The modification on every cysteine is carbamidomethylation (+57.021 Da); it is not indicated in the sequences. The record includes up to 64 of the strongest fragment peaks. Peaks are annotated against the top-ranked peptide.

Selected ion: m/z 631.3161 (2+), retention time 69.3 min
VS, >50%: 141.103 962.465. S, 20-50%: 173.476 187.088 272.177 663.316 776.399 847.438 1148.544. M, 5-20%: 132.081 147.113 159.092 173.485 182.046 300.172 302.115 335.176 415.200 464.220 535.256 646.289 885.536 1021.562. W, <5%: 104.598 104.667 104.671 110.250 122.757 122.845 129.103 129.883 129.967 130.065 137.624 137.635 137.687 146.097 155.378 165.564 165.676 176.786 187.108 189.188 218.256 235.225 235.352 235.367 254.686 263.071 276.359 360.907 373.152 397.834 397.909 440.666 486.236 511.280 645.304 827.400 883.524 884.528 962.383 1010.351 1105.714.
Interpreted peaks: 147.113 (y1 +K); 335.176 (y3 +GM); 464.220 (y4 +E); 535.256 (y5 +A); 663.316 (y6 +Q); 776.399 (y7 +L); 847.438 (y8 +A); 962.465 (y9 +D); 1148.544 (y10 +W); 300.172 (b2 +LW); 415.200 (b3 +D); 486.236 (b4 +A); 129.103 (y1-18); 645.304 (y6-18); 646.289 (y6-17); 272.177 (a2); 302.115 (int. WD); 373.152 (int. WDA); 159.092 (imm W)
Top hit: LWDALQAEGMK
Confidence: confident, 99%
Alternative assignments: none found
Mods: none | Chemical formula: C56H88N14O17S | Theoretical neutral mass: 1260.6173 Da | Precursor mass error: +0.3 ppm | Share of listed intensity explained: 55% | Source protein: Adenylate kinase (adk, Q72AR0) | Protein positions: 95-105 | Precursor neutral mass: 1260.618 Da

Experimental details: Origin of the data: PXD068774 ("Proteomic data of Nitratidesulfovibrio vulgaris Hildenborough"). Species sampled: Nitratidesulfovibrio vulgaris str. Hildenborough. Experimental condition: strain: Hildenborough DSM 644; material: whole cell pellet; treatment: no sulfamethoxazole; dose: 0 µM; medium: hydrogen, acetate, sulfate; time: day 31, late stationary phase; extract: tryptic digest of crude extract. The enzyme used for digestion was trypsin. Instrument: Orbitrap Fusion, HCD.